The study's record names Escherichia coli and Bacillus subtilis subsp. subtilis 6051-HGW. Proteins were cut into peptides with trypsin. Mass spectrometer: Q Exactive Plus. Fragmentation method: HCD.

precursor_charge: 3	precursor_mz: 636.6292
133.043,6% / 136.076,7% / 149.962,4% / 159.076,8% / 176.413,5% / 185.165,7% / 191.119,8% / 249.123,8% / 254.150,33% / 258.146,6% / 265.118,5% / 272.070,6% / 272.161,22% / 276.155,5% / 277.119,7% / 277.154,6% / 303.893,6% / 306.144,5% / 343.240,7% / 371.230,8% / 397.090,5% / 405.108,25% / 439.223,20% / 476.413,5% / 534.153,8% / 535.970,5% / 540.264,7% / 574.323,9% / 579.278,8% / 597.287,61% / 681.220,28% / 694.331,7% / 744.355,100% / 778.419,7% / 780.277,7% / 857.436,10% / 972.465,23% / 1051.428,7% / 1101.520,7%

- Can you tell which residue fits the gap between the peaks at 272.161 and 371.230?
  Between the peaks lies a gap of 99.069, matching valine (V), for which the residue mass is 99.068.

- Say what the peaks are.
  276.155 y2 | 439.223 y3 | 540.264 y4 | 597.287 y5 | 744.355 y6 | 857.436 y7 | 972.465 y8 | 1101.520 y9 | 159.076 b2 | 272.161 b3 | 371.230 b4 | 1051.428 b9 | 258.146 y2-H2O | 579.278 y5-H2O | 254.150 b3-H2O | 249.123 int FE-CO | 265.118 int TY | 277.119 int FE | 306.144 int FGT | 405.108 int C[Carbamidomethyl]ED | 534.153 int EC[Carbamidomethyl]ED | 133.043 C(cam) immonium | 136.076 Y immonium

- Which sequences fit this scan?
  ASIVFEC[Carbamidomethyl]EDIFGTYEK
Conf.: firm, 99%

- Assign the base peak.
  m/z 744.355 = y6; the last 6 residues (FGTYEK), charge 1+.

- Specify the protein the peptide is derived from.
  Uncharacterized protein YetH (yetH, O31535, Bacillus subtilis), residues 70 to 85.

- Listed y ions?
  y2, y3, y4, y5, y6, y7, y8 and y9.